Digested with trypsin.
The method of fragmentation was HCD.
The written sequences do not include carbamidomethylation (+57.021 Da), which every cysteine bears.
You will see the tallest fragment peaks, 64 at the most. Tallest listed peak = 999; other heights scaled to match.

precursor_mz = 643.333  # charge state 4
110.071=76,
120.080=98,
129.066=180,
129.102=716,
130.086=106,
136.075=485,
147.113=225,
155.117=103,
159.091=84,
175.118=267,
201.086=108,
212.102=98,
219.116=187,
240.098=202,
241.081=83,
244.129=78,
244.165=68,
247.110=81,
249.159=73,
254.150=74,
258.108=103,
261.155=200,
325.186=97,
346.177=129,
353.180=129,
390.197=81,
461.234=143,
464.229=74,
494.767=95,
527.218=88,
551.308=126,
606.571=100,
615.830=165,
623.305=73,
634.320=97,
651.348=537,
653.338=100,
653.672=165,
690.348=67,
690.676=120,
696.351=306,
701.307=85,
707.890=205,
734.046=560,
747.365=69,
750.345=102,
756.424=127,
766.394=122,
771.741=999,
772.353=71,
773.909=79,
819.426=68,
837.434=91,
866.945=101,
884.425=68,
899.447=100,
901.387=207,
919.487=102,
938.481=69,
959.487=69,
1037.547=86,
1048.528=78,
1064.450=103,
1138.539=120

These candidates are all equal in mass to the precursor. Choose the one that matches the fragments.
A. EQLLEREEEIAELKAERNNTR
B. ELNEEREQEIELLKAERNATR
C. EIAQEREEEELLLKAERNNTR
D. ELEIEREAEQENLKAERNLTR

Answer A: EQLLEREEEIAELKAERNNTR.

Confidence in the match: high
Matched peaks: 175.118 = y1, 240.098 = b2-H2O, 241.081 = b2-NH3, 258.108 = b2, 353.180 = b3-H2O, 494.767 = y8^2, 551.308 = y9^2, 615.830 = y10^2, 651.348 = y11^2, 653.338 = y16^3, 653.672 = y16^3 13C, 696.351 = y17^3, 707.890 = y12^2, 734.046 = y18^3, 771.741 = y19^3, 1138.539 = b9-H2O